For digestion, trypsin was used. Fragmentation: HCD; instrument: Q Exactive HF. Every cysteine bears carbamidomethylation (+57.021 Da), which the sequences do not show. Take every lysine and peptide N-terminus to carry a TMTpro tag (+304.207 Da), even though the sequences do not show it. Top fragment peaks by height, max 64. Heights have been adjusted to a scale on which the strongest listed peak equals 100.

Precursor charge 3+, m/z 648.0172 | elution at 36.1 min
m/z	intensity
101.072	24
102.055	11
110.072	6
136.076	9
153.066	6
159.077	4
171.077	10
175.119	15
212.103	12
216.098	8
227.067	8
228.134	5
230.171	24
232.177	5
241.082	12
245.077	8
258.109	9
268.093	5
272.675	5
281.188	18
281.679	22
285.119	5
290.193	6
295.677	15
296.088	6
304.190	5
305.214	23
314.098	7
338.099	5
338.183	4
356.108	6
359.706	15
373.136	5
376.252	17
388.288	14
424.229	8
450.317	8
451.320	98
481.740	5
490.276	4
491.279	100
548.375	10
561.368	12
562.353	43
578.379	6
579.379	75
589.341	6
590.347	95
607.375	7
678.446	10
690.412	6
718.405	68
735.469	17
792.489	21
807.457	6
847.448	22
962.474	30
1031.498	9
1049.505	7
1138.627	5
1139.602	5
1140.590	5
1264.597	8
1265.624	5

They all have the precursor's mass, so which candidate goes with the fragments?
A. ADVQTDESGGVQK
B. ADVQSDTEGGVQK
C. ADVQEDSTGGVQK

ADVQEDSTGGVQK, labeled C. b and y ions with a match: 11 for A, 11 for B and 14 for C.

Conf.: near certain, 99%
Annotated peaks:
ion	m/z
b2	491.279
y1	451.320
b3	590.347
y2	579.379
b4	718.405
a3	562.353
b6	962.474
imm. Q	101.072
intact tag	305.214
b5	847.448
y2-17^2	281.679
y5	792.489
b1	376.252
y4	735.469
y2-18	561.368
imm. E	102.055
y3	678.446
b7-18	1031.498
int(QE)	258.109
int(ED-18)	227.067
b10	1264.597
int(ED)	245.077
int(TGG)	216.098
b7	1049.505
a4	690.412
y2^2	290.193
int(VQ)	228.134
int(QED)	373.136
int(TG)	159.077